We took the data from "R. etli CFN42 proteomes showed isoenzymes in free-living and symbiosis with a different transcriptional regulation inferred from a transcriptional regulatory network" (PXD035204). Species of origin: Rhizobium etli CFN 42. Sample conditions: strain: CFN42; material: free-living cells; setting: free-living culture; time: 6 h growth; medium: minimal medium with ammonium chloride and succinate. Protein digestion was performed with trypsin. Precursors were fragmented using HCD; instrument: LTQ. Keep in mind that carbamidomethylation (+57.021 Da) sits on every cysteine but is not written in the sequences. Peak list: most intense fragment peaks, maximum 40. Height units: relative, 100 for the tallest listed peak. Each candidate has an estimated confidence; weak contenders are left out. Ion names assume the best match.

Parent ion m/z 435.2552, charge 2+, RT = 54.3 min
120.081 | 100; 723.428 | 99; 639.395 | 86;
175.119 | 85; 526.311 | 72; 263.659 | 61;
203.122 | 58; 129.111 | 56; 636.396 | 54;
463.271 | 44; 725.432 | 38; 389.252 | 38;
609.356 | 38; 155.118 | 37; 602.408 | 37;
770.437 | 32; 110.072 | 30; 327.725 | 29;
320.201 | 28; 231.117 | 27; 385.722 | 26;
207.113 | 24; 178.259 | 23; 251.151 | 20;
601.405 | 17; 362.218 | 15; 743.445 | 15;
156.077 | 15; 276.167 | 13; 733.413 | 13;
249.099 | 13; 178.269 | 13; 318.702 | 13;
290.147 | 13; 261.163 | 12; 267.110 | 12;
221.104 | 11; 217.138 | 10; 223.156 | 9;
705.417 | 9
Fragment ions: y1 at 175.119 | y2 at 276.167 | y3 at 389.252 | y4 at 526.311 | y4^2 at 263.659 | y5 at 639.395 | y5^2 at 320.201 | y6 at 770.437 | y6^2 at 385.722 | b2 at 231.117 | a2 at 203.122 | int(LH-CO) at 223.156 | int(LH) at 251.151 | imm. H at 110.072
Putative peptide: VMLHLTR 99%
Modified residues: none | Precursor error: +0.6 ppm | Intensity explained: 43% | Cleavages seen: 6 of 6 | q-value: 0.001 | Source protein: Uncharacterized protein (NXC12_CH03714, A0AAN1EL87) | Organism: Rhizobium etli | Order taken from the database: none